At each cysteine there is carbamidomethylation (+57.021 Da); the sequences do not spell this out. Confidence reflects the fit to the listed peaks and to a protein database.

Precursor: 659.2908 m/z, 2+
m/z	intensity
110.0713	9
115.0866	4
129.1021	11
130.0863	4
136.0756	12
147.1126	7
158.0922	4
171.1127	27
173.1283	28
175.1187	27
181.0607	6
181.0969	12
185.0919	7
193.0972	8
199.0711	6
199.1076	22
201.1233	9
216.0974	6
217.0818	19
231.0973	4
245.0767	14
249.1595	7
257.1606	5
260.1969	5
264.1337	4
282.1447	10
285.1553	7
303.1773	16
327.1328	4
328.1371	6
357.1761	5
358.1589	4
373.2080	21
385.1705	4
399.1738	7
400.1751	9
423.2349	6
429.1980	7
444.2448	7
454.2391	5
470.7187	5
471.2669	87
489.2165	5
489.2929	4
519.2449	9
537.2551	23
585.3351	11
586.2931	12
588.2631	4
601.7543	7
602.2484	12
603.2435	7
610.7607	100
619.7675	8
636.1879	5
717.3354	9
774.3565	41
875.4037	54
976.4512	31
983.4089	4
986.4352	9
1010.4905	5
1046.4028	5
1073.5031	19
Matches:
1. DEPTTGMDPQAR	0.99
Formula: C52H84N16O22S | Theoretical neutral mass: 1316.5667 Da | Cleavages seen: 8 of 11 | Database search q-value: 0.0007 | Protein: Retinal-specific phospholipid-transporting ATPase ABCA4 (ABCA4, F1MWM0) | Species: Bos taurus | Peptide ends: one end was not made by the enzyme | Order not fixed by the main ion series: D1-E2, P9-A11
Peak annotations:
y(1)-NH3: 158.0922
internal PT-CO: 171.1127
y(1): 175.1187
internal PT-H2O: 181.0969
internal PT: 199.1076
a(2): 217.0818
b(2): 245.0767
internal PTTG: 357.1761
y(8)-H2O²⁺: 429.1980
y(4)-NH3: 454.2391
y(4): 471.2669
y(10)²⁺: 537.2551
y(5): 586.2931
internal PTTGMD: 603.2435
y(6): 717.3354
y(7): 774.3565
y(8): 875.4037
y(9): 976.4512
y(10): 1073.5031

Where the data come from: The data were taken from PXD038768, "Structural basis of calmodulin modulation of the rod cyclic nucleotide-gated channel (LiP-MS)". The biological material was derived from Bos taurus. The sample: material: rod outer segment membranes. Protease: trypsin. The instrument was Orbitrap Exploris 480, and the fragmentation method was HCD.